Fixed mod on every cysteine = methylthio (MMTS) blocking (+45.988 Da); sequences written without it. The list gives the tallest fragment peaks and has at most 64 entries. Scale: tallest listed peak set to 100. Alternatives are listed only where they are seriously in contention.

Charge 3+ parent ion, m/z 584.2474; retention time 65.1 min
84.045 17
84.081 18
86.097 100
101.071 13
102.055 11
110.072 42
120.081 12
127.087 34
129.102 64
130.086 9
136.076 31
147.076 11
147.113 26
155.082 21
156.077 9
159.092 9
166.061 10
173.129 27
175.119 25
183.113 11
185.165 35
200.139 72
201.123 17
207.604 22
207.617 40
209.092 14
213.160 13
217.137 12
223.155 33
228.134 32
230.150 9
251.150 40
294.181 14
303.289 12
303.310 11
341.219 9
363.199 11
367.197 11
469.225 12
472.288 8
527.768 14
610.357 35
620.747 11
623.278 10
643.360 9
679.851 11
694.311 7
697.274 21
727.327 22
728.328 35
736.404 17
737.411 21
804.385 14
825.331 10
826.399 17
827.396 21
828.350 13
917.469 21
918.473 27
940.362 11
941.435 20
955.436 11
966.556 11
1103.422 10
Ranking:
1. GPENLHYDQGCQTSR, firm, 99%
Chemical formula: C70H107N23O26S2 | Monoisotopic mass: 1749.7199 Da | Mass error: +0.3 ppm | Intensity explained: 28% | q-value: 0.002 | Source protein: Zinc finger MYM-type protein 2 (Zmym2, Q9CU65) | Protein's organism: Mus musculus | Observed mass: 1749.720 Da
Ions assigned: 175.119: y1, 363.199: y3, 697.274: y6, 825.331: y7, 940.362: y8, 1103.422: y9, 620.747: y10++, 155.082: b2, 127.087: a2, 84.045: imm. E-H2O, 86.097: imm. L/I, 101.071: imm. Q, 102.055: imm. E, 110.072: imm. H, 136.076: imm. Y

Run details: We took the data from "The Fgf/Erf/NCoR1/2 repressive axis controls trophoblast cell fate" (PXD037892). Biological source: Mus musculus. Experimental condition: strain: TSGFP trophoblast stem cell line; material: trophoblast stem cells; genotype: Tbl1x-3xFlag overexpression; treatment: PD0325901; dose: 3 µM; extract: anti-FLAG co-immunoprecipitation of nuclear extract, on-bead digest; method: Q Exactive HF. Enzymatic digestion was performed using trypsin. Dissociation method: HCD.